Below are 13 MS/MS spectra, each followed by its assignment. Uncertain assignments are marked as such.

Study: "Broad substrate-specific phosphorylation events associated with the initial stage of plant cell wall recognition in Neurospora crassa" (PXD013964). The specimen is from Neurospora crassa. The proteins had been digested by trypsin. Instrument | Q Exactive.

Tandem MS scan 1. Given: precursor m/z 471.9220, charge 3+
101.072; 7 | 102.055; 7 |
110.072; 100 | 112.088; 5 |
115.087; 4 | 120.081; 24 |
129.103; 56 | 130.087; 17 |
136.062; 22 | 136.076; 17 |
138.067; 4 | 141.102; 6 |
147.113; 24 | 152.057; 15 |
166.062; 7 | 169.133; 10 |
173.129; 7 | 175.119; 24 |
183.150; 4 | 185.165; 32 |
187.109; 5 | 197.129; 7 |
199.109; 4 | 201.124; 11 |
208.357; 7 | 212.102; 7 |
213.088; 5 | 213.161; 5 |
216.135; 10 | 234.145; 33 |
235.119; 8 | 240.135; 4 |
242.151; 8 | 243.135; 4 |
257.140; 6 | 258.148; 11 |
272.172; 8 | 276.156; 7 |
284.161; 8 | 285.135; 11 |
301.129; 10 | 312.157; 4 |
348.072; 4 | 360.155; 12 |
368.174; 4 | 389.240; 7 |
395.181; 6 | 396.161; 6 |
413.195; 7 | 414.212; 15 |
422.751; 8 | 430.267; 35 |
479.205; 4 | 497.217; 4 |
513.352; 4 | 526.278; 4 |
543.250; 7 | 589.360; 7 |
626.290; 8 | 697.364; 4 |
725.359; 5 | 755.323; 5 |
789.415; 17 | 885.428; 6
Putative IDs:
  VLQFHPFDPVSK [fairly high]
Elemental formula: C68H100N16O17 | Calculated mass: 1412.7452 Da | Mass error: -0.8 ppm | Intensity explained: 53% | Bond coverage: 5 of 11 | Measured neutral mass: 1412.744 Da | Order not fixed by the main ion series: V1-L2, Q3-H5, P6-D8, P9-V10
Peaks accounted for: 110.07 = imm(H) | 129.10 = y1-H2O | 430.27 = y4 | 234.15 = y2 | 185.17 = a2 | 147.11 = y1 | 120.08 = imm(F) | 130.09 = y1-NH3 | 789.42 = y7 | 360.16 = internal PFD | 216.14 = y2-H2O | 284.16 = internal PVS | 413.20 = internal QFH | 101.07 = imm(Q) | 213.16 = b2 | 312.16 = internal DPV | 526.28 = internal LQFH | 497.22 = internal HPFD

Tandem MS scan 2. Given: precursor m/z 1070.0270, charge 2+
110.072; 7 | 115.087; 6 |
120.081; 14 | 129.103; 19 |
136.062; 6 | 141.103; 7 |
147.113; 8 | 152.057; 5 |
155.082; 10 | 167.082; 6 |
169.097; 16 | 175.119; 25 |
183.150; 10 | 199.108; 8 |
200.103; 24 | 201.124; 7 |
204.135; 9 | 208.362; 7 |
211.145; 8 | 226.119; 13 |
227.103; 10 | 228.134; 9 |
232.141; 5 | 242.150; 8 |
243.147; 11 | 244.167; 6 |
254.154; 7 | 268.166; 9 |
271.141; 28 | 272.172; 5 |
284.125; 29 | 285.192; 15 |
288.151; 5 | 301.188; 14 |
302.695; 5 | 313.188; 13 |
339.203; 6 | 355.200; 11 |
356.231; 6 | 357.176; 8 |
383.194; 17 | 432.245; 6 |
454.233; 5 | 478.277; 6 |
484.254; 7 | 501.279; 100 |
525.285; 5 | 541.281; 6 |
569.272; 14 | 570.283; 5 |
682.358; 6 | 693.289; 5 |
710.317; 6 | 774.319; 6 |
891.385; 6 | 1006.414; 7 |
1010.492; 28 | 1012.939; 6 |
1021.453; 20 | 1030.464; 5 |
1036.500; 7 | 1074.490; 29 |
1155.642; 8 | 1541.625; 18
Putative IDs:
  AGAIAPADVWIPAGNTGM(+15.99)EPGK [fairly high]
Elemental formula: C94H147N25O30S | Calculated mass: 2138.0466 Da | Mass error: -3.4 ppm | Intensity explained: 21% | Bond coverage: 6 of 21 | Protein: Large ribosomal subunit protein uL10 (p0, Q96TJ5) | Measured neutral mass: 2138.039 Da | Order not fixed by the main ion series: A1-A3, A5-I11, P12-E19
Peaks accounted for: 1074.49 = y11 | 1010.49 = y11-CH4SO | 200.10 = b3 | 129.10 = y1-H2O | 285.19 = a4 | 301.19 = y3 | 313.19 = b4 | 204.14 = y2 | 147.11 = y1

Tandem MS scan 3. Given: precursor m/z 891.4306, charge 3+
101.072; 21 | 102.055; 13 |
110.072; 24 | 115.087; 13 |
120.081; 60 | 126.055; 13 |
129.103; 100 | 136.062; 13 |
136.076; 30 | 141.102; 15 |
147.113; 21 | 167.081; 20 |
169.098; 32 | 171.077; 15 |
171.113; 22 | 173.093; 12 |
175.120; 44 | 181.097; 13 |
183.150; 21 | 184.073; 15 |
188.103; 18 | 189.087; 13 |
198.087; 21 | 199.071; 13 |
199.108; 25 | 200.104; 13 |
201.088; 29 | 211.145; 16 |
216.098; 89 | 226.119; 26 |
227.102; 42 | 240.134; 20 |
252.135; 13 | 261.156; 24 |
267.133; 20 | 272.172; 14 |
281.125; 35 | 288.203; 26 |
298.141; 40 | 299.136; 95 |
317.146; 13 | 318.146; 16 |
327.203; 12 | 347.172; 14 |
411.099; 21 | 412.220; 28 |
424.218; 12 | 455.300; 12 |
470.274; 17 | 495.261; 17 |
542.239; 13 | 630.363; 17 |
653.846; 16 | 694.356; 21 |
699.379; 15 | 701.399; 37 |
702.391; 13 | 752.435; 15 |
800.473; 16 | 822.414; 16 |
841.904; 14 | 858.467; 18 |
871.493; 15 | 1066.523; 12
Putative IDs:
  EKQFAIPAC(+57.02)NVTS(+79.97)SSTAVAALEAAR [very low]
  EKQFAIPAC(+57.02)NVT(+79.97)SSSTAVAALEAAR [very low]
  EKQFAIPAC(+57.02)NVTSS(+79.97)STAVAALEAAR [very low]
  EKQFAIPAC(+57.02)NVTSSS(+79.97)TAVAALEAAR [very low]
Measured neutral mass: 2671.270 Da
Peaks accounted for, assuming the first: 120.08 = imm(F) | 175.12 = y1 | 701.40 = y7 | 101.07 = imm(Q) | 240.13 = b2-H2O | 630.36 = y6 | 800.47 = y8 | 871.49 = y9 | 699.38 = b6-H2O | 102.06 = a1

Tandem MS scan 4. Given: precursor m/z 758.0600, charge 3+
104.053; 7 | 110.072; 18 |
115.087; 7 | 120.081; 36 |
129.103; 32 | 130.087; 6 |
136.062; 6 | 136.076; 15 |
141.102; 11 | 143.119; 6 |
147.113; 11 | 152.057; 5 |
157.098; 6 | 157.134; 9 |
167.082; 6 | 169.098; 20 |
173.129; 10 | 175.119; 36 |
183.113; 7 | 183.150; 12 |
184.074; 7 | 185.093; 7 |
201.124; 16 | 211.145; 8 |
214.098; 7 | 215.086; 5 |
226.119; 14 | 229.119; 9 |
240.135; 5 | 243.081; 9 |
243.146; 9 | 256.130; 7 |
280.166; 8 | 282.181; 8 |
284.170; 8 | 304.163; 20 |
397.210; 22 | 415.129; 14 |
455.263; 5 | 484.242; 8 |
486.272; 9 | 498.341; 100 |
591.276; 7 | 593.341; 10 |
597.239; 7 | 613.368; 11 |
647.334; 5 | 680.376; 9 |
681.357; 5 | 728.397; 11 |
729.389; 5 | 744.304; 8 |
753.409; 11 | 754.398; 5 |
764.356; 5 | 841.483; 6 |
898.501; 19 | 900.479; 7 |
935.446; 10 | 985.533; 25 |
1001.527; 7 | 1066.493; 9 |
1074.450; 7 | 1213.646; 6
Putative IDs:
  NKS(+79.97)PLASPALDLSGLDDPLIR [medium]
  NKSPLAS(+79.97)PALDLSGLDDPLIR [very low]
Protein: LIM zinc-binding domain-containing protein (NCU06668, Q1K6Y8) | Measured neutral mass: 2271.158 Da
Peaks accounted for, assuming the first: 498.34 = y4 | 175.12 = y1 | 985.53 = y9 | 397.21 = internal PALD | 898.50 = y8 | 226.12 = b2-NH3 | 728.40 = y6 | 613.37 = y5 | 593.34 = b6-H3PO4 | 243.15 = b2 | 680.38 = b7-H3PO4 | 282.18 = internal PLA | 256.13 = internal ASP | 841.48 = y7 | 1213.65 = y11

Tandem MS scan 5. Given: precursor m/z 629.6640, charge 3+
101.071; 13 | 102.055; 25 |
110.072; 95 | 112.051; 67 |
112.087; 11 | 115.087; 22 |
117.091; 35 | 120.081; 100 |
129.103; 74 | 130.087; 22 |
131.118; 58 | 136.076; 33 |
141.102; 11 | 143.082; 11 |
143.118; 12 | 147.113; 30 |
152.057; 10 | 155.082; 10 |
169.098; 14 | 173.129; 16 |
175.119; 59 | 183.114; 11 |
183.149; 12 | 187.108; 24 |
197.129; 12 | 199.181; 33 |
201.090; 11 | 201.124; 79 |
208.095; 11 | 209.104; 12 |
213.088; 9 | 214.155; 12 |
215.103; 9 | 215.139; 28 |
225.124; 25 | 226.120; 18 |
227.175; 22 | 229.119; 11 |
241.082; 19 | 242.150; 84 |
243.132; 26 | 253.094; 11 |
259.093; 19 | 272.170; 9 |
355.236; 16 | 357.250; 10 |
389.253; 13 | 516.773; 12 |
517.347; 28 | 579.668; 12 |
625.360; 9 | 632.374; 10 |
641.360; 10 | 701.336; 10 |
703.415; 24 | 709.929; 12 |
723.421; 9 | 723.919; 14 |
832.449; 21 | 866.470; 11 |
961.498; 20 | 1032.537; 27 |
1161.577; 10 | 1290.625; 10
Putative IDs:
  LQLLEEEAEEADKTLR [high]
Elemental formula: C80H135N21O31 | Calculated mass: 1885.9633 Da | Mass error: +3.6 ppm | Intensity explained: 28% | Bond coverage: 12 of 15 | Protein: Tropomyosin (tpm, V5ILA3) | Measured neutral mass: 1885.970 Da | Order not fixed by the main ion series: L1-Q2, L4-E5, T14-L15
Peaks accounted for: 242.15 = b2 | 175.12 = y1 | 517.35 = y4 | 1032.54 = y9 | 102.06 = imm(E) | 225.12 = b2-NH3 | 703.42 = y6 | 832.45 = y7 | 961.50 = y8 | 355.24 = b3 | 101.07 = imm(Q) | 389.25 = y3 | 516.77 = y9^2 | 214.16 = a2 | 112.09 = imm(R-NH3) | 1161.58 = y10 | 632.37 = y5 | 701.34 = y12-H2O^2 | 1290.63 = y11

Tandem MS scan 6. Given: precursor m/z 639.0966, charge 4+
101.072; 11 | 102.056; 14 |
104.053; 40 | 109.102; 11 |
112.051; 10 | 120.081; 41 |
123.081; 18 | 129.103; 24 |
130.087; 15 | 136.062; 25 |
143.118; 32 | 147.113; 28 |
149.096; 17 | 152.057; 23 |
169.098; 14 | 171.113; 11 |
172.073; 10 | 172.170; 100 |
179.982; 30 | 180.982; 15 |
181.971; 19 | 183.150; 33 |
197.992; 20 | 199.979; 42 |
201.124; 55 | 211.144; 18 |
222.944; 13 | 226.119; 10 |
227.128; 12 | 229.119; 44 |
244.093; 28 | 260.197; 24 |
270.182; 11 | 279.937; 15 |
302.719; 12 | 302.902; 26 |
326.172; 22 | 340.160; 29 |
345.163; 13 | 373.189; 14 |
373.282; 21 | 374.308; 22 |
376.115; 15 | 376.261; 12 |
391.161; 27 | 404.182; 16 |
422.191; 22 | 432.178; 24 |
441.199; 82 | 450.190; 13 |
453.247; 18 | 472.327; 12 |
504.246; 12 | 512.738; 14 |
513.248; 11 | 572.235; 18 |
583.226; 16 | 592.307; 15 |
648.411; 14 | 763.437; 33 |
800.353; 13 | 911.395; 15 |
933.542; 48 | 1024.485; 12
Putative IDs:
  VEPIDDMPAGNIVGLVGIDQFLLK [fairly high]
Elemental formula: C116H189N27O35S | Calculated mass: 2552.3560 Da | Mass error: +0.5 ppm | Intensity explained: 44% | Bond coverage: 9 of 23 | Protein: Elongation factor 2 (cot-3, Q96X45) | Measured neutral mass: 2552.357 Da | Order not fixed by the main ion series: V1-E2, I4-M7, P8-V16, G17-I18, Q20-F21
Peaks accounted for: 441.20 = internal PIDD | 201.12 = a2 | 933.54 = y8 | 229.12 = b2 | 120.08 = imm(F) | 104.05 = imm(M) | 763.44 = y6 | 340.16 = internal PAGN | 147.11 = y1 | 391.16 = internal DQF | 129.10 = y1-H2O | 260.20 = y2 | 326.17 = b3 | 373.28 = y3 | 453.25 = internal PAGNI | 130.09 = y1-NH3 | 102.06 = imm(E) | 648.41 = y5 | 800.35 = b7 | 504.25 = internal IDQF | 101.07 = imm(Q) | 270.18 = internal IVG | 226.12 = internal PAG

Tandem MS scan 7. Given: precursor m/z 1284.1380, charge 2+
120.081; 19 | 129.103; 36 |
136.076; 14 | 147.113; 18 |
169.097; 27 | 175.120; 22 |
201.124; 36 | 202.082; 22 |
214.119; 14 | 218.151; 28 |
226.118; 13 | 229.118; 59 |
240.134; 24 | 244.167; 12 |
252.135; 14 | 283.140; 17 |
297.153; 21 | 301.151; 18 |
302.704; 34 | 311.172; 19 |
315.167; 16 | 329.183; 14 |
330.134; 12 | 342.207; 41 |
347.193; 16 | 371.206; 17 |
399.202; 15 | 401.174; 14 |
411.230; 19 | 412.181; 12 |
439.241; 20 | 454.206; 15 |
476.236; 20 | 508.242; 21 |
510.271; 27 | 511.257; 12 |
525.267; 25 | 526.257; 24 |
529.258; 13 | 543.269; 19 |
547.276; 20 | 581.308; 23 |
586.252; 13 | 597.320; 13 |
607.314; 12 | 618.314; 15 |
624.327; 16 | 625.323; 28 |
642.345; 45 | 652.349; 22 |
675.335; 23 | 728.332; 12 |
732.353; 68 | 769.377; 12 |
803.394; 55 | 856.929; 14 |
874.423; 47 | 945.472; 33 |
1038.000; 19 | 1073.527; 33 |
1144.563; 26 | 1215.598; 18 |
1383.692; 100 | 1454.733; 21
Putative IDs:
  DLLSNVGSGGAAAAPAAAGAAAAGGAAEEAK [high]
Elemental formula: C106H175N33O41 | Calculated mass: 2566.2623 Da | Mass error: -0.3 ppm | Intensity explained: 70% | Bond coverage: 19 of 30 | Protein: Large ribosomal subunit protein P1 (NCU08960, Q7S796) | Measured neutral mass: 2566.261 Da | Order not fixed by the main ion series: D1-L2, S4-V6, G7-A13, P15-A16, G19-A20
Peaks accounted for: 1383.69 = y17 | 732.35 = y8 | 229.12 = b2 | 803.39 = y9 | 874.42 = y10 | 642.35 = b6 | 342.21 = b3 | 201.12 = a2 | 129.10 = y1-H2O | 945.47 = y11 | 1073.53 = y13 | 218.15 = y2 | 625.32 = b6-NH3 | 169.10 = internal AP | 1144.56 = y14 | 525.27 = b5-H2O | 240.13 = internal AAP | 526.26 = b5-NH3 | 675.34 = y7 | 202.08 = internal SN | 1454.73 = y18 | 547.28 = y5 | 476.24 = y4 | 311.17 = internal AAAP | 411.23 = b4-H2O | 301.15 = internal SNV | 1215.60 = y15 | 147.11 = y1 | 283.14 = internal SNV-H2O | 315.17 = internal LSN | 347.19 = y3 | 624.33 = b6-H2O | 618.31 = y6 | 329.18 = y3-H2O | 214.12 = internal NV | 529.26 = y5-H2O | 769.38 = b8-NH3

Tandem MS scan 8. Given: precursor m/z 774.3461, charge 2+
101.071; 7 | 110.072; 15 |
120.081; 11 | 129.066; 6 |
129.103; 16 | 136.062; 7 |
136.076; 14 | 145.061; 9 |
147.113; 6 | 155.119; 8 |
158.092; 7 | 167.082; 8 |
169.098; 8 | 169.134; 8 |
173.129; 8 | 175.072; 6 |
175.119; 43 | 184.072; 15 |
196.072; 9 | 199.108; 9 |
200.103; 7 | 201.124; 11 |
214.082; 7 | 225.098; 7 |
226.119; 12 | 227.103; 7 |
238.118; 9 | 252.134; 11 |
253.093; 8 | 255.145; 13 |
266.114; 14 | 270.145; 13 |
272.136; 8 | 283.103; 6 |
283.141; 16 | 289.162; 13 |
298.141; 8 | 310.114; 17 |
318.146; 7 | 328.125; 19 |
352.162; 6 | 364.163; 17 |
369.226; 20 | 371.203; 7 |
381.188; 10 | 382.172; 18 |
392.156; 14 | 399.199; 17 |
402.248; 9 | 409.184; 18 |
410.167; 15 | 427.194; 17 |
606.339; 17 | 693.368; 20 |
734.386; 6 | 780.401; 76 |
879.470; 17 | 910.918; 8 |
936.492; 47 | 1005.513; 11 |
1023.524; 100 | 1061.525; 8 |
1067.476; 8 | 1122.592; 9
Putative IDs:
  GSS(+79.97)NVSGVSSGFLNR [fairly high]
  GS(+79.97)SNVSGVSSGFLNR [very low]
Elemental formula: C60H99N20O26P | Calculated mass: 1546.6777 Da | Mass error: -0.0 ppm | Intensity explained: 48% | Bond coverage: 11 of 14 | Protein: Uncharacterized protein (NCU05219, V5IP34) | Measured neutral mass: 1546.678 Da | Order not fixed by the main ion series: G1-S2, S3-N4, G11-F12
Peaks accounted for, assuming the first: 1023.52 = y10 | 780.40 = y7 | 936.49 = y9 | 175.12 = y1 | 693.37 = y6 | 328.13 = b4-H3PO4 | 606.34 = y5 | 427.19 = b5-H3PO4 | 879.47 = y8 | 289.16 = y2 | 120.08 = imm(F) | 1005.51 = y10-H2O | 402.25 = y3 | 145.06 = b2 | 1122.59 = y11 | 272.14 = y2-NH3 | 214.08 = b3-H3PO4 | 158.09 = y1-NH3 | 175.07 = internal SS

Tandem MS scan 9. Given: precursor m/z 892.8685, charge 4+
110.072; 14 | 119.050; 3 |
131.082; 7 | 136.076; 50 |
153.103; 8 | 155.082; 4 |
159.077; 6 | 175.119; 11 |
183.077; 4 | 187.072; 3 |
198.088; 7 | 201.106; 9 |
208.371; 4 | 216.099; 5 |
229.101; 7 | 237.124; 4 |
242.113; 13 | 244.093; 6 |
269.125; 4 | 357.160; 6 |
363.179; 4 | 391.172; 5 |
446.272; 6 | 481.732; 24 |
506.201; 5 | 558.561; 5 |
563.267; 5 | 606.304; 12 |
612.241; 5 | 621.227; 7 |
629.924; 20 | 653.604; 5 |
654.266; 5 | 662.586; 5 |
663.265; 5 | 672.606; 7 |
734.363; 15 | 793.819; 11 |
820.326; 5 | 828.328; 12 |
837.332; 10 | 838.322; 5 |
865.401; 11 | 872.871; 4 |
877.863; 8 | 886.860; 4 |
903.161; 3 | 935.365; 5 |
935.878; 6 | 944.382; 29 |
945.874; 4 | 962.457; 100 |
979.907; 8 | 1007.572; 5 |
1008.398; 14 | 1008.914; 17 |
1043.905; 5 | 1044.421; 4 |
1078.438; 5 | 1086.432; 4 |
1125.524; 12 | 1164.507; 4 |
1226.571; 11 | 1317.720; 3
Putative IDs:
  (+42.01)-S(+79.97)AAHDDAQHEHTFDSVDAGASATYPMQC(+57.02)SALR [high]
Elemental formula: C144H215N44O57PS2 | Calculated mass: 3567.4457 Da | Mass error: -0.2 ppm | Intensity explained: 71% | Bond coverage: 9 of 31 | Protein: Eukaryotic translation initiation factor 5A (tif-51, P38672) | Measured neutral mass: 3567.445 Da | Order not fixed by the main ion series: S1-D17, A18-A22, S29-L31
Peaks accounted for: 962.46 = y8 | 136.08 = imm(Y) | 944.38 = b17-H3PO4^2 | 481.73 = y8^2 | 734.36 = y6 | 110.07 = imm(H) | 1008.40 = b19-H3PO4^2 | 1125.52 = y9 | 606.30 = y5 | 793.82 = b14-H3PO4^2 | 865.40 = y7 | 175.12 = y1 | 1226.57 = y10 | 837.33 = b15-H3PO4^2 | 201.11 = internal PM-CO | 979.91 = b18-H3PO4^2 | 621.23 = b6-H3PO4 | 131.08 = internal AS-CO | 229.10 = internal PM | 198.09 = internal GAS-H2O | 357.16 = internal PMQ | 244.09 = internal DAG | 159.08 = internal AS | 446.27 = y4 | 662.59 = b17^3 | 506.20 = b5-H3PO4 | 563.27 = y9^2 | 820.33 = b8-H3PO4 | 391.17 = b4-H3PO4 | 216.10 = internal GAS | 612.24 = b11-H3PO4^2 | 183.08 = b2-H3PO4 | 1086.43 = b10-H3PO4 | 886.86 = b16-H3PO4^2 | 187.07 = internal DA

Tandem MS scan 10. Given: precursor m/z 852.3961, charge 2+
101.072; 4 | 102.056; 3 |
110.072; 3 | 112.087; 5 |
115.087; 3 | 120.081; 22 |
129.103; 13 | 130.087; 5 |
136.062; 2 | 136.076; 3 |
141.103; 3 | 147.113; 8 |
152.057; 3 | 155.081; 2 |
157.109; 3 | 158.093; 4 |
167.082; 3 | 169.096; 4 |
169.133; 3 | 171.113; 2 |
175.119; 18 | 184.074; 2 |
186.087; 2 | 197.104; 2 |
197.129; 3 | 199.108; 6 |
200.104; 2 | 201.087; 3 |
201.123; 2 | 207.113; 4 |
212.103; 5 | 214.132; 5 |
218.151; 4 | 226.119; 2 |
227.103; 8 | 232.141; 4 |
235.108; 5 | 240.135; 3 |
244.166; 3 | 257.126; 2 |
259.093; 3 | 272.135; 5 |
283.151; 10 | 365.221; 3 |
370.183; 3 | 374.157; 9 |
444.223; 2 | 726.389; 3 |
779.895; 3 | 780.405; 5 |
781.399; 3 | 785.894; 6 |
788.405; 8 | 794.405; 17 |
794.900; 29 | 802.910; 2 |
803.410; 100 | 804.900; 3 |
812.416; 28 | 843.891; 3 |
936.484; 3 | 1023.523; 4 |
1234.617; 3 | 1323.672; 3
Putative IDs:
  RGS(+79.97)SNVSGVSSGFLNR [fairly high]
Elemental formula: C66H111N24O27P | Calculated mass: 1702.7788 Da | Mass error: -0.7 ppm | Intensity explained: 44% | Bond coverage: 6 of 15 | Protein: Uncharacterized protein (NCU05219, V5IP34) | Measured neutral mass: 1702.778 Da | Order not fixed by the main ion series: R1-G2, S4-V6, G8-V9, S10-N15
Peaks accounted for: 803.41 = precursor-H3PO4^2 | 120.08 = imm(F) | 175.12 = y1 | 283.15 = b3-H3PO4 | 780.41 = y7 | 214.13 = b2 | 112.09 = imm(R-NH3) | 272.14 = y2-NH3 | 1023.52 = y10 | 158.09 = y1-NH3 | 157.11 = y1-H2O | 1323.67 = y13 | 843.89 = precursor-NH3^2 | 370.18 = b4-H3PO4 | 936.48 = y9 | 197.10 = b2-NH3

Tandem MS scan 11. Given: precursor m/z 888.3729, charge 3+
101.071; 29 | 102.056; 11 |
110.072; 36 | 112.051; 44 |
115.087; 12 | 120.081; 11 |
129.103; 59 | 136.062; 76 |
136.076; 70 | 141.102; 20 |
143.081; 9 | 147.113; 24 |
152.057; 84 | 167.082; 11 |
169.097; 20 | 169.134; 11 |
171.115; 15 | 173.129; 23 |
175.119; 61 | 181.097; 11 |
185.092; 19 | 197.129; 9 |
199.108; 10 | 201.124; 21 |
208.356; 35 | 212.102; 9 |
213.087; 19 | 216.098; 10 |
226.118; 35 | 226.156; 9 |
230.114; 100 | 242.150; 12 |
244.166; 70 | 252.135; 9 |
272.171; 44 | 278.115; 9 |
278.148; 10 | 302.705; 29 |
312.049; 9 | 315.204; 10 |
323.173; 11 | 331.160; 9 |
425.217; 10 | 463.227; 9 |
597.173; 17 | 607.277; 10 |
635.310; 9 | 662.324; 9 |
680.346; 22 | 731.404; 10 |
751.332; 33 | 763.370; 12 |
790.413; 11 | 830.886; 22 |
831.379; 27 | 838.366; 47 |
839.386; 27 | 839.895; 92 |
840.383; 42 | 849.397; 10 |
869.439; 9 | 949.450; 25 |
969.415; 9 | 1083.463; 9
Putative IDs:
  DTVHVT(+79.97)PTAESAAGYNMSGSGSGSGSR [medium]
  DT(+79.97)VHVTPTAESAAGYNMSGSGSGSGSR [very low]
  DTVHVTPTAESAAGY(+79.97)NMSGSGSGSGSR [very low]
Protein: Histone acetyltransferase (hat-6, Q7S627) | Measured neutral mass: 2662.097 Da
Peaks accounted for, assuming the first: 136.08 = imm(Y) | 175.12 = y1 | 838.37 = y10 | 110.07 = imm(H) | 751.33 = y9 | 102.06 = imm(E) | 607.28 = y7 | 1083.46 = y12 | 635.31 = b6-H3PO4 | 463.23 = y5 | 969.42 = y11

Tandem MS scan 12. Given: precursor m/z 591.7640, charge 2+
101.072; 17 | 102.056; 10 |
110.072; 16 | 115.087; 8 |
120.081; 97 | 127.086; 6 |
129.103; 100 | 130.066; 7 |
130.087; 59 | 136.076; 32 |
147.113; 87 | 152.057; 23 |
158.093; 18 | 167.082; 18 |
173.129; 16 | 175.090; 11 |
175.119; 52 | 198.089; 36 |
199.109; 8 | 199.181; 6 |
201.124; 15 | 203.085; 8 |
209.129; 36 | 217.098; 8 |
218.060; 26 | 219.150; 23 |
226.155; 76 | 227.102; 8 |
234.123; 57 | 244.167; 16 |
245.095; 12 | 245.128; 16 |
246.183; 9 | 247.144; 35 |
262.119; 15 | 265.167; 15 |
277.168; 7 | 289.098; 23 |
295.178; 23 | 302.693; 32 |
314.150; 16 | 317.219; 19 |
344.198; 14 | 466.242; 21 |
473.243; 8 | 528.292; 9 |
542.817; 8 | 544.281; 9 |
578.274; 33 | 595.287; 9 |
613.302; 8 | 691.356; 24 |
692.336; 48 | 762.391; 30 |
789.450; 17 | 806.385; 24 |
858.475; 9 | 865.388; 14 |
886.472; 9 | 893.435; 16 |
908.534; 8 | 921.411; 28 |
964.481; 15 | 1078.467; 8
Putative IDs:
  NFDNPESGFR [high]
Elemental formula: C51H71N15O18 | Calculated mass: 1181.5102 Da | Mass error: +2.8 ppm | Intensity explained: 26% | Bond coverage: 6 of 9 | Protein: Mitochondrial carrier protein (NCU03561, Q1K4V9) | Measured neutral mass: 1181.513 Da | Order not fixed by the main ion series: N1-F2, S7-F9
Peaks accounted for: 120.08 = imm(F) | 234.12 = a2 | 175.12 = y1 | 692.34 = y6 | 921.41 = y8 | 806.39 = y7 | 466.24 = y4 | 158.09 = y1-NH3 | 262.12 = b2 | 245.10 = b2-NH3 | 102.06 = imm(E) | 595.29 = y5

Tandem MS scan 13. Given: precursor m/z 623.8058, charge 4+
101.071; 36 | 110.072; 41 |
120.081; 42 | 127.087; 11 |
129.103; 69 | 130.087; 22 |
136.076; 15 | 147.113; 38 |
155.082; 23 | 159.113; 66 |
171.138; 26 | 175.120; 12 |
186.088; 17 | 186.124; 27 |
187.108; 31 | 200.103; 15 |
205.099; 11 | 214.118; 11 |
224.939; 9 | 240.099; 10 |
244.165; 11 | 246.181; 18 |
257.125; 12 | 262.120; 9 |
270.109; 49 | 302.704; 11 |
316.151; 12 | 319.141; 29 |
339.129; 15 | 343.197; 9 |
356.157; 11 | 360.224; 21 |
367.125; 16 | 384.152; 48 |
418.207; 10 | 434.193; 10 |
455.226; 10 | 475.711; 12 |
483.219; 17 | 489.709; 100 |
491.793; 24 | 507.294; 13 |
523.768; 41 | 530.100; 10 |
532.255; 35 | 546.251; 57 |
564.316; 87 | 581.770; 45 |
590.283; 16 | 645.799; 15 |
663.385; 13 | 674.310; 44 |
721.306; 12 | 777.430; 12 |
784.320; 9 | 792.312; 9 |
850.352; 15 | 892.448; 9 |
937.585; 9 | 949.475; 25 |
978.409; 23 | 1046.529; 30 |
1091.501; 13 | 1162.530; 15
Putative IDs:
  SVEMHHEQLAQGVPGDNVGFNVK [high]
Elemental formula: C107H166N32O35S | Calculated mass: 2491.1914 Da | Mass error: +1.1 ppm | Intensity explained: 82% | Bond coverage: 19 of 22 | Protein: Elongation factor 1-alpha (tef-1, Q01372) | Measured neutral mass: 2491.194 Da | Order not fixed by the main ion series: S1-V2, M4-H6
Peaks accounted for: 489.71 = b8^2 | 564.32 = y5 | 129.10 = y1-H2O | 159.11 = a2 | 546.25 = b9^2 | 270.11 = internal PGD | 384.15 = internal PGDN | 581.77 = b10^2 | 674.31 = b12^2 | 120.08 = imm(F) | 110.07 = imm(H) | 523.77 = y10^2 | 147.11 = y1 | 101.07 = imm(Q) | 187.11 = b2 | 1046.53 = y10 | 319.14 = internal GFN | 186.12 = internal NV-CO | 949.48 = y9 | 155.08 = internal PG | 978.41 = b8 | 130.09 = y1-NH3 | 360.22 = y3 | 246.18 = y2 | 483.22 = internal PGDNV | 186.09 = internal QG | 850.35 = b7 | 645.80 = b11^2 | 200.10 = internal AQ | 1162.53 = b10 | 663.39 = y6 | 507.29 = y4 | 1091.50 = b9 | 257.13 = internal AQG | 777.43 = y7 | 316.15 = b3 | 721.31 = b6 | 127.09 = internal PG-CO | 205.10 = internal GF | 214.12 = internal NV | 418.21 = internal NVGF | 343.20 = y3-NH3 | 892.45 = y8 | 262.12 = internal FN